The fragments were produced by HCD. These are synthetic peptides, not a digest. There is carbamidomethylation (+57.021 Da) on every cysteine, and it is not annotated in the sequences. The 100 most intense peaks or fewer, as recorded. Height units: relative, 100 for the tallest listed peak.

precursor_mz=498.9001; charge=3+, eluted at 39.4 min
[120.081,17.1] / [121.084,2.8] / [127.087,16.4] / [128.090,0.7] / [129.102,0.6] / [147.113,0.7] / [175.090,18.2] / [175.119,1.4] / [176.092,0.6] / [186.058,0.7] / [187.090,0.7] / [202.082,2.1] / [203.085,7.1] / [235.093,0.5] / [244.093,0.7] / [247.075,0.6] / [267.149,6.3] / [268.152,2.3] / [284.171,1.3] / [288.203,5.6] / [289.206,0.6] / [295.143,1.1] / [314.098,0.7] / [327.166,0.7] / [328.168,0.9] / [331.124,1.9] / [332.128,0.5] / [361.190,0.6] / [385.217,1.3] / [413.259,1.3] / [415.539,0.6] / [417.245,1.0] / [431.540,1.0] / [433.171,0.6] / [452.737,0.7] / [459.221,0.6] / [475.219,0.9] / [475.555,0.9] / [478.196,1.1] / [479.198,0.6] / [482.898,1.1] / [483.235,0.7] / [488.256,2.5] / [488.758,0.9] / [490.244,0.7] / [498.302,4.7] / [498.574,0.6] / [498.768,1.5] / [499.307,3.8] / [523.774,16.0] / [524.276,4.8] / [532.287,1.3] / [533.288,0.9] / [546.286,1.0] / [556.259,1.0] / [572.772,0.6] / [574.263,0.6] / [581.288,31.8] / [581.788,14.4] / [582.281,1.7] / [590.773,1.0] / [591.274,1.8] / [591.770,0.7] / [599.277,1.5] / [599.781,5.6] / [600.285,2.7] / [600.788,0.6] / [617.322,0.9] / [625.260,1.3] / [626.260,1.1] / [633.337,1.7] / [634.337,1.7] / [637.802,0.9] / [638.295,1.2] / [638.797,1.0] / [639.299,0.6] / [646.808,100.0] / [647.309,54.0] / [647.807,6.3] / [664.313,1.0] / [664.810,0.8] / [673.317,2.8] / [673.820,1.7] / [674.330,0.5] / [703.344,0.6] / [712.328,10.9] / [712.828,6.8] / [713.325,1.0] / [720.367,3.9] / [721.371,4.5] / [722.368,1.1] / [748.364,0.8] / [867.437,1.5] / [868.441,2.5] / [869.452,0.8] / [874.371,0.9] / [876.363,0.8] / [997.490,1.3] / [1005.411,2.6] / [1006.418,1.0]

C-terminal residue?
R, arginine.

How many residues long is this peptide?
It contains 13 residues.

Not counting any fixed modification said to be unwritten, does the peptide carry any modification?
Modifications to report: none.

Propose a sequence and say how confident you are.
AMMDAARMAEELR
Confidence in the match: 99%
Not ruled out: none in contention

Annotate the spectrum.
y11^2 at 646.81; y11^2 iso1 at 647.31; y10^2 at 581.29; a2 at 175.09; y9^2 at 523.77; y10^2 iso1 at 581.79; y12^2 at 712.33; b2 at 203.09; y12^2 iso1 at 712.83; y11^2 iso2 at 647.81; y2 at 288.20; y9^2 iso1 at 524.28; y8^2 at 488.26; y1 at 175.12; y11-NH3^2 at 638.30; y4 at 546.29; y12^2 iso2 at 713.33; y3 at 417.25; y11-NH3^2 iso1 at 638.80; y11^3 at 431.54; y11-H2O^2 at 637.80; y12^3 at 475.22; y8^2 iso1 at 488.76; y12^3 iso1 at 475.56; y5 at 617.32; y6 at 748.36; y7^2 at 452.74; a2 iso1 at 176.09; y11-NH3^2 iso2 at 639.30; internal MD at 247.08; y10-NH3^2 at 572.77; y2 iso1 at 289.21; internal MAE at 332.13